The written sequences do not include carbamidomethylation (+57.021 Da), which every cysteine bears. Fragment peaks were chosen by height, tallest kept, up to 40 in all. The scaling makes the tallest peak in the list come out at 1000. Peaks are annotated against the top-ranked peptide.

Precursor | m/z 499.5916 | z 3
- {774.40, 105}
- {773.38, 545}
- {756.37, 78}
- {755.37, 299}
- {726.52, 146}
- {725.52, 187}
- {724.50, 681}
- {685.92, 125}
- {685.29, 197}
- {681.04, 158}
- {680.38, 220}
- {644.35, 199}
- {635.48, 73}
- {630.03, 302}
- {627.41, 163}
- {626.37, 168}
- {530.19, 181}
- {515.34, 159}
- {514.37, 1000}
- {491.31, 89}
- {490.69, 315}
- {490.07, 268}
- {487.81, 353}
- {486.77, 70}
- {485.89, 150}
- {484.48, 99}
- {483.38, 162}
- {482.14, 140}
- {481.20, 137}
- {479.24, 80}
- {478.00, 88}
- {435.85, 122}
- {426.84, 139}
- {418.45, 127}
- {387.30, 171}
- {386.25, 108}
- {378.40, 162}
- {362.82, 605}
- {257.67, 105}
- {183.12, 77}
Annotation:
514.37: y(4)
257.67: y(4)++
627.41: y(5)
724.50: y(6)
362.82: y(6)++
630.03: y(10)++
680.38: y(11)++
530.19: b(4)
644.35: b(5)
773.38: b(6)
387.30: b(6)++
435.85: b(7)++
418.45: y(7)-H2O++
626.37: b(5)-H2O
755.37: b(6)-H2O
378.40: b(6)-H2O++
483.38: b(8)-H2O++
515.34: y(4) iso1
725.52: y(6) iso1
774.40: b(6) iso1
Rank 1: HTYQNEPLPNRK [99%]
Chemical formula: C65H101N21O20 | Precursor mass error: -0.1 ppm | Share of listed intensity explained: 66% | Cleavages seen: 7 of 11 | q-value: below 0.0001 | Source protein: Uncharacterized protein (NWMN_1631, A0A0H3KH29) | Protein's organism: Staphylococcus aureus | Precursor neutral mass: 1495.753 Da | Residues whose order the peaks leave open: Y3-Q4, P9-K12

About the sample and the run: The sample is from Staphylococcus aureus subsp. aureus str. Newman. Peptides were produced with trypsin as the protease. Fragmentation by CID. Fragment masses are of low resolution, good to about 0.5 m/z.